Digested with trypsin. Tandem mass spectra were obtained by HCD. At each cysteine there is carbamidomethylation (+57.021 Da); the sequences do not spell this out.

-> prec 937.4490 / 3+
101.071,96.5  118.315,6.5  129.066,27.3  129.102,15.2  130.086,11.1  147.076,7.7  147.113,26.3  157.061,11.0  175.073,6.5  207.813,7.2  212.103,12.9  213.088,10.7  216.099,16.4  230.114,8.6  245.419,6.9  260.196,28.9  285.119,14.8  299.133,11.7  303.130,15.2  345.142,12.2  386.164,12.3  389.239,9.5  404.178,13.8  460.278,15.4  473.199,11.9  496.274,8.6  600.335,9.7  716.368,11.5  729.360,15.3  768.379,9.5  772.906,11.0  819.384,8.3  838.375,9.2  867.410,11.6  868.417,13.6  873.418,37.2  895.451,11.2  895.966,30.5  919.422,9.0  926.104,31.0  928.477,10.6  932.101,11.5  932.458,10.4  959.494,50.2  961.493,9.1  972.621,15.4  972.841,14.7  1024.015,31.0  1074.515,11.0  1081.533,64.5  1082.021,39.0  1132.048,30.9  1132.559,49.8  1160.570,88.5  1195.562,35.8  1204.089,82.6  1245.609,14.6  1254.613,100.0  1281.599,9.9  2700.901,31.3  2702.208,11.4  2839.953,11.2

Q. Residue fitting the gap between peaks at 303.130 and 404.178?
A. The spacing of 101.048 matches threonine (T), whose residue mass is 101.048.

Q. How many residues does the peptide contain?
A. Residues: 27.

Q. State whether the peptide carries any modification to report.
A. Yes, it carries deamidation on N8.

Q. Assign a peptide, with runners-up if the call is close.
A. SSQTSGTN(+0.98)EQSSAIVSARDSEQVAELK
Certainty: 0.98

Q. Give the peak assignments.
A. y(24)++ at 1254.613 | Imm-Q at 101.071 | y(22)++ at 1160.570 | y(23)++ at 1204.089 | y(20)++ at 1081.533 | y(18)++ at 959.494 | y(21)++ M+1 at 1132.559 | y(23)-NH3++ at 1195.562 | y(19)++ at 1024.015 | y(21)++ at 1132.048 | y(2) at 260.196 | y(1) at 147.113 | internal SQ at 216.099 | y(4) at 460.278 | b(3) at 303.130 | y(1)-H2O at 129.102 | b(3)-H2O at 285.119 | y(24)-H2O++ at 1245.609 | b(4) at 404.178 | internal QT-H2O at 212.103 | b(4)-H2O at 386.164 | internal EQS at 345.142 | b(5)-H2O at 473.199 | y(13)++ at 716.368 | y(17)++ at 895.451 | y(1)-NH3 at 130.086 | y(14)++ at 772.906 | b(2)-H2O at 157.061 | y(3) at 389.239 | internal QT at 230.114 | a(2) at 147.076 | b(2) at 175.073

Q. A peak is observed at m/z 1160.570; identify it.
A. The m/z 1160.570 peak is y(22)++, meaning the last 22 residues (GTNEQSSAIVSARDSEQVAELK), charge 2+.

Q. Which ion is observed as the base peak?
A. The ion observed at m/z 1254.613 is y(24)++. It represents the last 24 residues (TSGTNEQSSAIVSARDSEQVAELK), charge 2+.

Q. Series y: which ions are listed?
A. y1, y2, y3, y4, y13, y14, y17, y18, y19, y20, y21, y22, y23 and y24.

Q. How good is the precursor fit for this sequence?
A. The calculated m/z is 937.4477, so the error is +1.4 ppm.